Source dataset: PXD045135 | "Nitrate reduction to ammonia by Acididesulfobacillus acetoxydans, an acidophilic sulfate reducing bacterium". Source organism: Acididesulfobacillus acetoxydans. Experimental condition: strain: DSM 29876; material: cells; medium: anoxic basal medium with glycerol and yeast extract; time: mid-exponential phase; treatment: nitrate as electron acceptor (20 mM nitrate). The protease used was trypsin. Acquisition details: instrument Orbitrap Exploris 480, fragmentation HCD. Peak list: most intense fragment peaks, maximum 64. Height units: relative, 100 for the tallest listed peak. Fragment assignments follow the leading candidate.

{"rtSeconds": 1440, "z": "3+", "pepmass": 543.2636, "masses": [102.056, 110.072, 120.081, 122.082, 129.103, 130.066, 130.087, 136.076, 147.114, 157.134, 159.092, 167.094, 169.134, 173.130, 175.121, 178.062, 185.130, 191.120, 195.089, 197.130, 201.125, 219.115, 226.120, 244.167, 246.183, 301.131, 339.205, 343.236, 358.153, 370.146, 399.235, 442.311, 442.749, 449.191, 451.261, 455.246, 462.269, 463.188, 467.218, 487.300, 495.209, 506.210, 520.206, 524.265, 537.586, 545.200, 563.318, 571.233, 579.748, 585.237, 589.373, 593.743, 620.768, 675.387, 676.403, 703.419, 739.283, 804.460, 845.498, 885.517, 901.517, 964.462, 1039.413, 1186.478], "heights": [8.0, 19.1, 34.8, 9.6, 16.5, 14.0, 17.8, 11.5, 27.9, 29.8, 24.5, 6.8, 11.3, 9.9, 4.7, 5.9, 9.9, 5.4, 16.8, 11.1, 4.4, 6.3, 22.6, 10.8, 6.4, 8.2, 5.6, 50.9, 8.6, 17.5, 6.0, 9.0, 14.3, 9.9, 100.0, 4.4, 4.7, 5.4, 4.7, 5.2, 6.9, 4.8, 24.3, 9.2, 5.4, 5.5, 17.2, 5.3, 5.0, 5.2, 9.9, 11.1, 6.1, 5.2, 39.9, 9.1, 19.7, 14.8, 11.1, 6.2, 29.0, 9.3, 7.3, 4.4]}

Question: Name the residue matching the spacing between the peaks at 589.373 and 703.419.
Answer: Gap: 114.046 | Match: asparagine (N) | Residue mass: 114.043

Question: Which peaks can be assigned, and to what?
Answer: 147.114: y1 +K, 246.183: y2 +V, 343.236: y3 +P, 589.373: y5 +FV, 703.419: y6 +N, 195.089: b2 +GH, 358.153: b3 +Y, 495.209: b4 +H, 739.283: b6 +ED, 370.146: b6^2, 463.188: b7^2 +W, 1039.413: b8 +N, 520.206: b8^2, 1186.478: b9 +F, 593.743: b9^2, 129.103: y1-H2O, 130.087: y1-NH3, 167.094: a2, 467.218: a4, 537.586: p-NH3^3, 169.134: internal VP-CO, 197.130: internal VP, 301.131: internal HY, 545.200: internal YHED, 102.056: imm(E), 110.072: imm(H), 120.081: imm(F), 136.076: imm(Y), 159.092: imm(W)

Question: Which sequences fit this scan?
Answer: GHYHEDWNFVPVK
P(correct): 99%
Likely co-fragmented peptide: ALPQLTSLSR (2+), giving 175.121: y1, 185.130: b2, 462.269: y4, 563.318: y5, 676.403: y6, 804.460: y7, 901.517: y8